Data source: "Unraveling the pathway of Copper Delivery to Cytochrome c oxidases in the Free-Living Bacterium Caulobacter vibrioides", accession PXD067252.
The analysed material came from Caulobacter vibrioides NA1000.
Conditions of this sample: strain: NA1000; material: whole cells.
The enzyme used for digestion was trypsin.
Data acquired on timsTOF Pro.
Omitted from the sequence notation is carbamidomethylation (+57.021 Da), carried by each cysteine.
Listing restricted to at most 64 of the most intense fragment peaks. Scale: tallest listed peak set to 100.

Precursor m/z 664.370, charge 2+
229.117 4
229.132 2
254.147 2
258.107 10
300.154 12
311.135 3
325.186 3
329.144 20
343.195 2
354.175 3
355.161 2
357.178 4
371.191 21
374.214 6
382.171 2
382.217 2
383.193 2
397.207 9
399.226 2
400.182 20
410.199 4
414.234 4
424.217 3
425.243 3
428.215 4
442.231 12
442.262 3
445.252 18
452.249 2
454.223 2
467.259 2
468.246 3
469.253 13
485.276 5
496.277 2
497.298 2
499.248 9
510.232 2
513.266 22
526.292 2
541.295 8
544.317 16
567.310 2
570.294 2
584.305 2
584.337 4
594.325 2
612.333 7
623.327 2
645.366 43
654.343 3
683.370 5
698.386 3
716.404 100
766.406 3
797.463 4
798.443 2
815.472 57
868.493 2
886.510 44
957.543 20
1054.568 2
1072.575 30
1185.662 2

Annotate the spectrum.
int(ID) at 229.117, y2-NH3 at 229.132, int(DAA) at 258.107, int(AID) at 300.154, a4 at 343.195, int(DAAV) at 357.178, b4 at 371.191, y3 at 374.214, a5 at 414.234, b5-H2O at 424.217, b5 at 442.231, y4 at 445.252, b6 at 513.266, y5 at 544.317, a7 at 584.337, b7-H2O at 594.325, b7 at 612.333, y6 at 645.366, b8 at 683.370, y7-H2O at 698.386, y7 at 716.404, b9-H2O at 766.406, y8-H2O at 797.463, y8-NH3 at 798.443, y8 at 815.472, y9-H2O at 868.493, y9 at 886.510, y10 at 957.543, y11-H2O at 1054.568, y11 at 1072.575, y12 at 1185.662

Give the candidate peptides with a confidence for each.
AAIDAAVATVAQAR
Assignment confidence: firm, 99%